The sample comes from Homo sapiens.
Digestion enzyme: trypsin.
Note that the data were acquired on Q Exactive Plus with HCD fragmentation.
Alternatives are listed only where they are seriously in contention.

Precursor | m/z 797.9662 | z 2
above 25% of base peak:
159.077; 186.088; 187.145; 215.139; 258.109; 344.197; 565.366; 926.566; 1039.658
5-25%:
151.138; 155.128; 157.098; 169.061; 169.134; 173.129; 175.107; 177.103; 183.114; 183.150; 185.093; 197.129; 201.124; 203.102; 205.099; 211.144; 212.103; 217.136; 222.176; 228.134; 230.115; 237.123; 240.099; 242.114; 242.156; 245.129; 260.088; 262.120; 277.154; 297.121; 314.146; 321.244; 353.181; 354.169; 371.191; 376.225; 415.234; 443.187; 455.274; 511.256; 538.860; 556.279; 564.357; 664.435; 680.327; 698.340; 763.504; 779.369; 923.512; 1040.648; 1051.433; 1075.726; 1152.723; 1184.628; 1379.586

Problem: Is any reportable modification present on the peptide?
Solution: Yes, the following: a SILAC label on K14.

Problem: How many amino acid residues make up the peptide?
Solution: Peptide length = 14 residues.

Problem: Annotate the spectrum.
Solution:
  151.138 y1 +K[Label:2H(4)]
  222.176 y2 +A
  321.244 y3 +V
  565.366 y5 +PF
  664.435 y6 +V
  763.504 y7 +V
  926.566 y8 +Y
  1039.658 y9 +L
  186.088 b2 +GQ
  314.146 b3 +Q
  443.187 b4 +E
  556.279 b5 +L
  455.274 y8-NH3 2+
  169.061 b2-NH3
  297.121 b3-NH3
  344.197 internal VPF
  353.181 internal QEL-H2O
  371.191 internal QEL
  376.225 internal LYV
  415.234 internal PFVA

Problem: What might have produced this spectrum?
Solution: GQQELLYVVPFVAK[Label:2H(4)], probability 99%

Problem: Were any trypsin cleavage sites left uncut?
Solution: Missed sites: 0.

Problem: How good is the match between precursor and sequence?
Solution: The calculated m/z is 797.9607, so the error is +6.9 ppm.

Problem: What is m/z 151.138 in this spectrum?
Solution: Peak m/z 151.138 -> y1: the last residue (K), charge 1+.